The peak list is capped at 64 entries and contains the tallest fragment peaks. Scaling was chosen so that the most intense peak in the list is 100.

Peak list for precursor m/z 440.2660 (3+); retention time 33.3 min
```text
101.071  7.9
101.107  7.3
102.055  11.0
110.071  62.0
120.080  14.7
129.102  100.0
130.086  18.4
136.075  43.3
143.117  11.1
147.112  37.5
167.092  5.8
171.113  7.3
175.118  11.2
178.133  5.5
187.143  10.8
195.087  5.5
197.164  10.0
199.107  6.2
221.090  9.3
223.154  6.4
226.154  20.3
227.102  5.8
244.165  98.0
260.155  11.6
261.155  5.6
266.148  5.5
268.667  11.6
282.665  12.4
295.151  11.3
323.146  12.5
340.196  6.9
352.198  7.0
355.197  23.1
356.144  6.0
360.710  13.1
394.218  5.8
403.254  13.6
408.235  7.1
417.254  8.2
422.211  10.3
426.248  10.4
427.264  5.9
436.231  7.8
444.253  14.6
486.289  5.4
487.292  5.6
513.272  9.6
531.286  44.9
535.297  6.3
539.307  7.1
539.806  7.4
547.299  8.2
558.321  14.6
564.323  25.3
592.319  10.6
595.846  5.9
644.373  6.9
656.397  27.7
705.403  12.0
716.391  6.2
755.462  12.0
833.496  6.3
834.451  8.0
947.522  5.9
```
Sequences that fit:
1) KLGAGHVGIIEPK	0.99
Molecular formula: C60H103N17O16 | Theoretical neutral mass: 1317.7769 Da | Mass error: -0.5 ppm | Backbone bonds with an ion: 9 of 12 | Source protein: SQOR (MEDL_41489, A0A8S3T3V0) | Residues: 51-63 | Neutral mass: 1317.776 Da | Residues the ladder does not order: G3-G5, I10-E11
Peak annotations: 147.11 [y1]; 244.17 [y2]; 486.29 [y4]; 656.40 [y6]; 755.46 [y7]; 539.31 [y11^2]; 595.85 [y12^2]; 427.26 [b5]; 564.32 [b6]; 282.67 [b6^2]; 360.71 [b8^2]; 833.50 [b9]; 417.25 [b9^2]; 129.10 [y1-18]; 130.09 [y1-17]; 226.15 [y2-18]; 355.20 [y3-18]; 547.30 [b6-17]; 352.20 [b8-17^2]; 101.11 [a1]; 143.12 [internal-LG-28]; 167.09 [internal-GH-28]; 171.11 [internal-LG]; 195.09 [internal-GH]; 199.11 [internal-EP-28]; 227.10 [internal-EP]; 323.15 [internal-GAGH]; 102.06 [imm. E]; 110.07 [imm. H]; 539.81 [y11^2 13C]

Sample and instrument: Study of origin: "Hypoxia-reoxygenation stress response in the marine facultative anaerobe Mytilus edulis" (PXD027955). The sample comes from Mytilus edulis. Proteolytic enzyme: trypsin. Instrument = Q Exactive.